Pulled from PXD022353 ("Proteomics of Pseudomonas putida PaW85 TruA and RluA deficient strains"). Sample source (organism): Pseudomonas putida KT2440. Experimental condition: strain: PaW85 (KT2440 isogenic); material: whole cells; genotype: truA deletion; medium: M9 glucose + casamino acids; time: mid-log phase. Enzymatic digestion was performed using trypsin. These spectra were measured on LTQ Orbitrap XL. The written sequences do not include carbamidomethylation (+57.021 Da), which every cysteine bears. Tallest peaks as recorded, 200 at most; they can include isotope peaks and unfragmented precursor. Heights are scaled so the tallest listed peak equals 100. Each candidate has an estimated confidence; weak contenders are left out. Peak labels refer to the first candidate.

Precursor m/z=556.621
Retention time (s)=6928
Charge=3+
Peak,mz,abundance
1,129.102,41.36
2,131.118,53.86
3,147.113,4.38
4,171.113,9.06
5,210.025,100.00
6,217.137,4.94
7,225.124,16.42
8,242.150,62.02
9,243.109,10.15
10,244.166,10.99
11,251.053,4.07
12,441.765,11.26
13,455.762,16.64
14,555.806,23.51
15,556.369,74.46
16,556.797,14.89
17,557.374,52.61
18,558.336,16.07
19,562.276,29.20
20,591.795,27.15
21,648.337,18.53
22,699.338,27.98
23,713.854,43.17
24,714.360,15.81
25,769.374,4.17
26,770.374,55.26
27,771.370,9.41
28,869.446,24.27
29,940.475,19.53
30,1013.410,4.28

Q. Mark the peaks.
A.
mz,ion
242.150,b2+
770.374,y7+
713.854,y13++
562.276,y5+
699.338,y6+
591.795,y11++
869.446,y8+
940.475,y9+
648.337,y12++
225.124,b2-NH3+
714.360,y13++ iso1
243.109,NQ internal
771.370,y7+ iso1
171.113,AV internal
769.374,y14-NH3++

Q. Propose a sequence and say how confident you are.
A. LQMLNQAVAHGAQMR - very strong

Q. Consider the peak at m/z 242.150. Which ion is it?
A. The signal at m/z 242.150 corresponds to b2+, namely the first 2 residues (LQ), charge 1+.

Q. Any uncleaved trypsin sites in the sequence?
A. Missed cleavages: none.

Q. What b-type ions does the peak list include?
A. b2.